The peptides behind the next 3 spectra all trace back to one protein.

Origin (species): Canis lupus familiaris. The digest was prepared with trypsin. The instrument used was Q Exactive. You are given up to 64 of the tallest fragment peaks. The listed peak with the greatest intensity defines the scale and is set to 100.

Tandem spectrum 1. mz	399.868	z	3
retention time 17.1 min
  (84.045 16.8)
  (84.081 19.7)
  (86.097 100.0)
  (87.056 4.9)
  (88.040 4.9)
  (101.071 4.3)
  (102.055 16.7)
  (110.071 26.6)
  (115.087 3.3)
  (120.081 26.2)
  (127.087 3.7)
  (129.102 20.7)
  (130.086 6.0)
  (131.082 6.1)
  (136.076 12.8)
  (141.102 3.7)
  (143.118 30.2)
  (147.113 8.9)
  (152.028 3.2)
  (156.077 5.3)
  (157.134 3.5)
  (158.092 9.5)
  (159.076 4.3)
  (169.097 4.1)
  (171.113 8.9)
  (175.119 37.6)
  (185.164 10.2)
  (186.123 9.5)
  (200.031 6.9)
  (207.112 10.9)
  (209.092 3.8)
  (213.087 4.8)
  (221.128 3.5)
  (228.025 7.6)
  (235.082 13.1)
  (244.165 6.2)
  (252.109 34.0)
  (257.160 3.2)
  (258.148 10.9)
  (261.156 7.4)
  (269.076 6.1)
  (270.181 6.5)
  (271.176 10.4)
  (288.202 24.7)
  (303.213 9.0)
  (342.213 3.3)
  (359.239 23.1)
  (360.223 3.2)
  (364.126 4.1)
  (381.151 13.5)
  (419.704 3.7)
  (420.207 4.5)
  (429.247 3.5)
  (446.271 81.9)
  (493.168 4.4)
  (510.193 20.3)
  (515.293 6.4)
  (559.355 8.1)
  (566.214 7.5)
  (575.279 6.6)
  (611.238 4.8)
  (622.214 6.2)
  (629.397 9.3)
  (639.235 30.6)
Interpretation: NHEEEISALR - 0.99
Assigned peaks: imm E-H2O (84.045), imm L/I (86.097), a1+ (87.056), imm E (102.055), imm H (110.071), internal-SA-CO (131.082), y1-NH3+ (158.092), internal-SA (159.076), y1+ (175.119), b2-NH3+ (235.082), b2+ (252.109), y2-NH3+ (271.176), y2+ (288.202), y3-NH3+ (342.213), y3+ (359.239), b3-NH3+ (364.126), b3+ (381.151), y4-NH3+ (429.247), y4+ (446.271), b4-NH3+ (493.168), b4+ (510.193), y5+ (559.355), a5+ (611.238), b5-NH3+ (622.214), b5+ (639.235)

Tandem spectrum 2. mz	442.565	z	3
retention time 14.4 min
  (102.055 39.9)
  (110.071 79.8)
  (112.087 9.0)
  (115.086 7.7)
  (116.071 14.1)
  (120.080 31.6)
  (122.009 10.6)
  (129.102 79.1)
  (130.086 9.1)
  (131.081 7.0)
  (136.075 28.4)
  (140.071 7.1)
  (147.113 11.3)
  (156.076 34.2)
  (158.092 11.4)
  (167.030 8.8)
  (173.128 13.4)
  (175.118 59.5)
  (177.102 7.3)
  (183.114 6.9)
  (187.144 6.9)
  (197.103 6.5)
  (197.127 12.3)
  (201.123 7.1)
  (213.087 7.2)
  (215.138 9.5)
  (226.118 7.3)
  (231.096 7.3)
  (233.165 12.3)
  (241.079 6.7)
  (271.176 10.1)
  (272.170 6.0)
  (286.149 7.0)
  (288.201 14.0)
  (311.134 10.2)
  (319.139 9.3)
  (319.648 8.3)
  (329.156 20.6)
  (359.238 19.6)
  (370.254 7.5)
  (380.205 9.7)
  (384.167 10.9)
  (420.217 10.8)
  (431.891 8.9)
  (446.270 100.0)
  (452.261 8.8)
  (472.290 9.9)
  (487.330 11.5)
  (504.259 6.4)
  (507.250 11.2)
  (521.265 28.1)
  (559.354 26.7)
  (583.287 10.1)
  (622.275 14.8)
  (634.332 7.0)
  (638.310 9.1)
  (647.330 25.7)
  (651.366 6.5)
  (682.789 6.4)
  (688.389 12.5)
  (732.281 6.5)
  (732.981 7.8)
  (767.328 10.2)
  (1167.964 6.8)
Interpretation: KNHEEEISALR - 0.99
Assigned peaks: imm E (102.055), imm H (110.071), imm R-NH3 (112.087), y1-NH3+ (158.092), y1+ (175.118), b2-NH3+ (226.118), y2-NH3+ (271.176), y2+ (288.201), b5-NH3++ (311.134), b5++ (319.648), y3+ (359.238), b3+ (380.205), b6++ (384.167), y4+ (446.270), y5+ (559.354), y6+ (688.389), b6+ (767.328)

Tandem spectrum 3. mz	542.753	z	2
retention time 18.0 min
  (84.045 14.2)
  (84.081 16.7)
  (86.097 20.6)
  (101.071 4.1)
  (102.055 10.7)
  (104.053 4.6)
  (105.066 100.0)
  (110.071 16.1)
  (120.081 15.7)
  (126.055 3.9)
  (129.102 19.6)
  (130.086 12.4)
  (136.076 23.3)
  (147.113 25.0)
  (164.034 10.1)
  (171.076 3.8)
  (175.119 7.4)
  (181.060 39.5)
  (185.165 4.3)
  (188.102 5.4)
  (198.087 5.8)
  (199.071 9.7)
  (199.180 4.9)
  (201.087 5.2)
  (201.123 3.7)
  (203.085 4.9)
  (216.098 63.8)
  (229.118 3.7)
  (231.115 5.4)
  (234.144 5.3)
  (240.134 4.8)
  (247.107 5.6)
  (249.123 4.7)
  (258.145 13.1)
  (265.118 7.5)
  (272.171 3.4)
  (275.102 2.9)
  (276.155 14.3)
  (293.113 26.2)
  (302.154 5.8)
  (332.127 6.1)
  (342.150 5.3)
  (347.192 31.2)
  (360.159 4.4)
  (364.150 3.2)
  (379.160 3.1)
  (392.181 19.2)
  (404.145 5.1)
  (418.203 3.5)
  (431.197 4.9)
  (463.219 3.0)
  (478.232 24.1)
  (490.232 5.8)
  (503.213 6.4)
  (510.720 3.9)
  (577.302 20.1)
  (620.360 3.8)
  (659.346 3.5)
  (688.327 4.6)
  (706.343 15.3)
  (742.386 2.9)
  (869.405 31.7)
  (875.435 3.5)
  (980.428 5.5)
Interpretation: SQYEVMAEK - 0.99
Assigned peaks: imm E-H2O (84.045), imm K-NH3 (84.081), imm Q (101.071), imm E (102.055), imm M (104.053), y1-H2O+ (129.102), y1-NH3+ (130.086), imm Y (136.076), y1+ (147.113), a2+ (188.102), b2-H2O+ (198.087), b2-NH3+ (199.071), internal-AE (201.087), internal-EV-CO (201.123), internal-MA (203.085), b2+ (216.098), internal-EV (229.118), internal-VM (231.115), y2-H2O+ (258.145), internal-YE-CO (265.118), internal-YE-H2O (275.102), y2+ (276.155), internal-YE (293.113), internal-VMA (302.154), internal-MAE (332.127), internal-EVM-H2O (342.150), y3+ (347.192), internal-EVM (360.159), b3+ (379.160), internal-YEV (392.181), internal-EVMA (431.197), y4+ (478.232), y8-H2O++ (490.232), y5+ (577.302), y6-H2O+ (688.327), y6+ (706.343), y7+ (869.405)

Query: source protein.
Keratin, type I cytoskeletal 19 (KRT14, A0A8I3NXE8).

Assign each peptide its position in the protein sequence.
KNHEEEISALR (310-320), NHEEEISALR (311-320), SQYEVMAEK (348-356).

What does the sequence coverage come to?
Out of 494 residues, 20; that is 4%.